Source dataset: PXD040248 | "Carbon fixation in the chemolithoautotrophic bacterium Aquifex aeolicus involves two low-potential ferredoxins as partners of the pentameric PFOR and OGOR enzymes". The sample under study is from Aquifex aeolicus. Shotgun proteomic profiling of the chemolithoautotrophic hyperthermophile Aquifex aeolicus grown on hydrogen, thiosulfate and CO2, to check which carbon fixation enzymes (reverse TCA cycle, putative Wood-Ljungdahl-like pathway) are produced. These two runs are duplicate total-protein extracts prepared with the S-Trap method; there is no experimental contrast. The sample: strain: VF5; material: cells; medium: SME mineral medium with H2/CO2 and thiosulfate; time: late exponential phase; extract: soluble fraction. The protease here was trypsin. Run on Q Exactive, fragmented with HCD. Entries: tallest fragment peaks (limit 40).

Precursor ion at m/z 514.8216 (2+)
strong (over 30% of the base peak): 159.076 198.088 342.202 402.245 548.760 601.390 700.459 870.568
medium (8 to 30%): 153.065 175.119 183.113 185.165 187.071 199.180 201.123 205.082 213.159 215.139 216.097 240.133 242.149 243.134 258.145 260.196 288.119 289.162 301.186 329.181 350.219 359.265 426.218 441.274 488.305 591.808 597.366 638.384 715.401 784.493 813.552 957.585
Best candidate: ASGLVLEVLK, probability 99%
Modified residues: none; Matched intensity: 63%; Bond coverage: 8 of 9; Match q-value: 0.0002; Protein's organism: Aquifex aeolicus; Precursor neutral mass: 1027.629 Da
Interpreted peaks: 159.08 -> b2, 185.17 -> int(LV-CO), 198.09 -> b3-H2O, 213.16 -> int(LV), 215.14 -> int(LE-CO), 216.10 -> b3, 240.13 -> int(SGL-H2O), 243.13 -> int(LE), 258.15 -> int(SGL), 260.20 -> y2, 301.19 -> a4, 329.18 -> b4, 342.20 -> int(VLE), 359.27 -> y3, 488.31 -> y4, 601.39 -> y5, 700.46 -> y6, 813.55 -> y7, 870.57 -> y8, 957.59 -> y9